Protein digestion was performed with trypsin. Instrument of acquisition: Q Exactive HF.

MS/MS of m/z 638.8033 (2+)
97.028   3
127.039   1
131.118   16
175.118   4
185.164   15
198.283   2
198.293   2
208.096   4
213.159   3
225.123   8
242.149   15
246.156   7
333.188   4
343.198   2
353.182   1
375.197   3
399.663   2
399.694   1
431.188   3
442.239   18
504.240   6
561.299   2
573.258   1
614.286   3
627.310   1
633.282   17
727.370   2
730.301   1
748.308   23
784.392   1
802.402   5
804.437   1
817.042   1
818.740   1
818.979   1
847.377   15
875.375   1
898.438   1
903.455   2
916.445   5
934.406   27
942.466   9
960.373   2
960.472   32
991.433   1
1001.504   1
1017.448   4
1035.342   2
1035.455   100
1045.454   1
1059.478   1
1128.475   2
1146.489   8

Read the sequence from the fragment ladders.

Precursor m/z 638.8033 at 2+ works out to 1275.592 Da neutral mass.

y series, C-terminal end first, starting from the mass of water plus a proton (19.018):
y1 175.118: +156.100 = R
y2 246.156: +71.038 = A
y3 375.197: +129.041 = E
y4 504.240: +129.043 = E
y5 633.282: +129.042 = E
y6 748.308: +115.026 = D
y7 847.377: +99.069 = V
y8 934.406: +87.029 = S
y9 1035.455: +101.049 = T
Going from the last y ion to the whole peptide (MH+): 241.14 = possibly L/I + Q

b series (read from the N-terminus; start 1.007, a proton):
b2 242.149: +241.142 = possibly L/I + Q
b3 343.198: +101.049 = T

Together the steps give {241.142}TSVDEEEAR, with each open stretch written as its mass.

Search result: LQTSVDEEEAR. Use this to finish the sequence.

LQ weighs 241.143, for the gap of 241.142.
The whole peptide comes to 1275.594 Da, against 1275.592 measured.

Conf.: secure, 99%
Matched peaks: y1 175.118, b2-NH3 225.123, b2 242.149, y2 246.156, b3 343.198, y3 375.197, y4 504.240, y10-H2O++ 573.258, y5 633.282, y6-H2O 730.301, y6 748.308, y7 847.377, y8 934.406, y9-H2O 1017.448, y9 1035.455, y10-NH3 1146.489